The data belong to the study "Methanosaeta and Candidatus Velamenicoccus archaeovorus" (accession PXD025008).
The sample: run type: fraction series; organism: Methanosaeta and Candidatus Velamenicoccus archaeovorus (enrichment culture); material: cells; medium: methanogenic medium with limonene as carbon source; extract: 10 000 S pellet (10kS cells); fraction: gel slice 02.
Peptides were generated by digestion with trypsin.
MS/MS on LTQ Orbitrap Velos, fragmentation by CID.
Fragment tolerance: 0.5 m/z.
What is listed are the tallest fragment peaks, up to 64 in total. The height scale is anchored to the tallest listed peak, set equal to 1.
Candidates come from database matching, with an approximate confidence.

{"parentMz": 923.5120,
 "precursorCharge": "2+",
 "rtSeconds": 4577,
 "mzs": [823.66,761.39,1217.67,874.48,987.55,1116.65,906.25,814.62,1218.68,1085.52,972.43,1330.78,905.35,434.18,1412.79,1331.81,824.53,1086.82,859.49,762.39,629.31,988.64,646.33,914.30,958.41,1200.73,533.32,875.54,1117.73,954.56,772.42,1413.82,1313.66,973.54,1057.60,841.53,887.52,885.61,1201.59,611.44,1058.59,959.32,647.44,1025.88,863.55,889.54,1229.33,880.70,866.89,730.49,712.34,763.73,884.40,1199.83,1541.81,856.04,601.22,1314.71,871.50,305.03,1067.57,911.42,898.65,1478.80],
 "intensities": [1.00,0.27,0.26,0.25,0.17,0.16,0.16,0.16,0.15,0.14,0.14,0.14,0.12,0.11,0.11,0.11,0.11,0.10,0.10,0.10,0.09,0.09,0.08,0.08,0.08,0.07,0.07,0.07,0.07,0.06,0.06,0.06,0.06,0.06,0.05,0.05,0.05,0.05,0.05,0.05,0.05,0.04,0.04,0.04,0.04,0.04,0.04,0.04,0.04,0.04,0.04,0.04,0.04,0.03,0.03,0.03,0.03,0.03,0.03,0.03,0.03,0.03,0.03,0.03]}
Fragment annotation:
y3 +TGK	305.03
y4 +E	434.18
y5 +V	533.32
y6 +L	646.33
y7 +D	761.39
y8 +I	874.48
y9 +L	987.55
y10 +E	1116.65
y11 +T	1217.67
y12 +L	1330.78
y15²⁺ +PAF	823.66
y16²⁺ +S	866.89
b6	629.31
b7 +T	730.49
b8 +E	859.49
b9 +L	972.43
b10 +I	1085.52
b11 +D	1200.73
b13 +LV	1412.79
b14 +E	1541.81
y15-H2O²⁺	814.62
b6-H2O	611.44
b7-H2O	712.34
b8-H2O	841.53
b9-H2O	954.56
b10-H2O	1067.57
a10	1057.60
y6 M+1	647.44
y7 M+1	762.39
y8 M+1	875.54
b9 M+1	973.54
y9 M+1	988.64
y10 M+1	1117.73
b11 M+1	1201.59
y11 M+1	1218.68
y12 M+1	1331.81
b13 M+1	1413.82
Proposed peptide: LSPAFLTELIDLVETGK 99%
Chemical formula: C85H140N18O27; Mass error: -2.2 ppm; Intensity explained: 75%; Cleavages seen: 12 of 16; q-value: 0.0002; Measured neutral mass: 1845.009 Da; Order taken from the database: P3-F5, T15-K17